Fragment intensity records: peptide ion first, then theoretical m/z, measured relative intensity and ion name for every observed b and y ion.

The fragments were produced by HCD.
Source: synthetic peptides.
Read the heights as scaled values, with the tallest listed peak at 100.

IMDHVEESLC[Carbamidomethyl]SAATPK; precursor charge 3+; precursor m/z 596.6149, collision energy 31
147.113 6% [y1+]
244.166 61% [y2+]
245.132 3% [b2+]
287.663 1% [y6++]
345.213 18% [y3+]
360.159 1% [b3+]
363.168 3% [b6++]
367.679 19% [y7++]
416.250 10% [y4+]
424.221 3% [y8++]
427.689 4% [b7++]
471.205 9% [b8++]
487.287 23% [y5+]
497.218 14% [b4+]
527.747 2% [b9++]
574.320 74% [y6+]
596.286 26% [b5+]
596.779 2% [y11++]
607.763 1% [b10++]
651.279 1% [b11++]
714.843 2% [y13++]
725.329 19% [b6+]
734.350 100% [y7+]
772.357 3% [y14++]
772.840 2% [b14++]
837.877 3% [y15++]
847.434 12% [y8+]
854.371 24% [b7+]
934.466 5% [y9+]
941.403 56% [b8+]
1054.487 10% [b9+]
1063.509 2% [y10+]
1192.551 2% [y11+]
1214.518 1% [b10+]
1291.620 1% [y12+]

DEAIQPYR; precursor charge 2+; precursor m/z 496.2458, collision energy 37
175.119 26% [y1+]
245.077 100% [b2+]
282.150 1% [y4++]
316.114 43% [b3+]
338.182 4% [y2+]
338.692 1% [y5++]
429.198 1% [b4+]
435.235 63% [y3+]
563.294 39% [y4+]
676.378 30% [y5+]
747.415 40% [y6+]
876.457 1% [y7+]

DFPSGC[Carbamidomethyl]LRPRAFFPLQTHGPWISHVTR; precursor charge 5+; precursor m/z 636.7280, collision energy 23
175.119 26% [y1+]
256.651 38% [y4++]
263.103 57% [b2+]
276.167 23% [y2+]
300.167 50% [y5++]
300.168 50% [y7+++]
375.235 38% [y3+]
397.212 52% [y10+++]
430.895 15% [y11+++]
473.581 15% [y12+++]
498.275 20% [y8++]
512.294 38% [y4+]
526.785 76% [y9++]
595.315 90% [y10++]
599.326 92% [y5+]
629.311 26% [b11++]
645.839 100% [y11++]
709.868 35% [y12++]
710.023 15% [b18+++]
729.030 24% [b19+++]
761.381 19% [b20+++]
776.380 67% [b13++]
823.408 42% [b21+++]
881.448 34% [b15++]
945.478 21% [b16++]

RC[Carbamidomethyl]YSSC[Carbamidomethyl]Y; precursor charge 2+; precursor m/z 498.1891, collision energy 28
182.081 100% [y1+]
284.121 12% [b4++]
317.139 13% [b2+]
342.112 36% [y2+]
480.202 32% [b3+]
567.234 62% [b4+]
654.266 83% [b5+]
814.297 98% [b6+]

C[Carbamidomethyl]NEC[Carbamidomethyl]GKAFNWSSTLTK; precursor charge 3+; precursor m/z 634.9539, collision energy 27
147.113 32% [y1+]
248.160 13% [y2+]
275.081 11% [b2+]
549.324 16% [y5+]
636.356 74% [y6+]
670.354 16% [y12++]
749.271 11% [b6+]
750.369 67% [y13++]
814.891 100% [y14++]
822.436 43% [y7+]
871.912 33% [y15++]
936.479 17% [y8+]
1154.584 10% [y10+]